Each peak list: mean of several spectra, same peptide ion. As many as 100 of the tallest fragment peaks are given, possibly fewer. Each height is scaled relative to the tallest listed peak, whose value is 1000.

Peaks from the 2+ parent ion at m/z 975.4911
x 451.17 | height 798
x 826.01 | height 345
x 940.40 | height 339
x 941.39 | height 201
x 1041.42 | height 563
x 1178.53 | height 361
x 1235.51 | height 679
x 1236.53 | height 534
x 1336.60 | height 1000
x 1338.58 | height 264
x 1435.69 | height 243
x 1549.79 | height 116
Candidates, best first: {"VVTTNVTGHTC[Carbamidomethyl]TIDIYR": "secure, 99%"}
Elemental formula: C83H136N24O28S
Explained intensity: 95%
Bond coverage: 9 of 16
Assigned peaks: 451.17 y3, 940.40 y7, 1041.42 y8, 1178.53 y9, 1235.51 y10, 1336.60 y11, 1435.69 y12, 1549.79 y13, 826.01 y14^2, 941.39 y7 13C, 1236.53 y10 13C

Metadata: The sample originates from Zea mays. Which fragmentation method? HCD. Fragment m/z values are accurate only to about 0.5.